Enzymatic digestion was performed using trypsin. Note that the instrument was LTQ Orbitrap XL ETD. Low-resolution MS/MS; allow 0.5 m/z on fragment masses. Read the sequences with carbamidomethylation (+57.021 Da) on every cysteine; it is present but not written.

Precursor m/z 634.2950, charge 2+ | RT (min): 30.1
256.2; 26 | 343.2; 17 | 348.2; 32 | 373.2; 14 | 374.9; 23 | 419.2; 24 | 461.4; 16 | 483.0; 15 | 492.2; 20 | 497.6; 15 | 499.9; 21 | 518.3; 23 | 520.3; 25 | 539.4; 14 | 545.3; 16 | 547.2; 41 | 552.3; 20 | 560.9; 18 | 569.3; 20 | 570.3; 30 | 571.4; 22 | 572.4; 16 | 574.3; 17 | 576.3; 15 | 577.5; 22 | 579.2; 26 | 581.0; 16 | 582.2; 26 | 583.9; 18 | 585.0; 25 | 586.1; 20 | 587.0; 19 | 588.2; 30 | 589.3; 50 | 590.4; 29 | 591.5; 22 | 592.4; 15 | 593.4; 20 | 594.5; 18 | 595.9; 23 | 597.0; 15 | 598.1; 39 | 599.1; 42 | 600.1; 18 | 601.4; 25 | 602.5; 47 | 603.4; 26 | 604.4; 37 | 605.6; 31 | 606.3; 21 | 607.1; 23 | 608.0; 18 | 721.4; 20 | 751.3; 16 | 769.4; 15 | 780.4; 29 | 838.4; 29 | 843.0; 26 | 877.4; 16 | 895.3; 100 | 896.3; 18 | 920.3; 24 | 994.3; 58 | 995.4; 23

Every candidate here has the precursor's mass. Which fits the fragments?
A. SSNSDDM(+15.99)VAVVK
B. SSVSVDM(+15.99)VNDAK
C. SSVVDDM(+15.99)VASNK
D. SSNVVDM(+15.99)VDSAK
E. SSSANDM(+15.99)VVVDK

Answer: C
Matched ions (b and y): 3 for A, 4 for B, 12 for C, 3 for D and 2 for E.

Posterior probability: 0.99
Fragment ions:
895.3 y8
994.3 y9
547.2 y10++
348.2 y3
780.4 y7
256.2 b3-H2O
419.2 y4
920.3 b9
518.3 y5
995.4 y9 M+1
896.3 y8 M+1
373.2 b4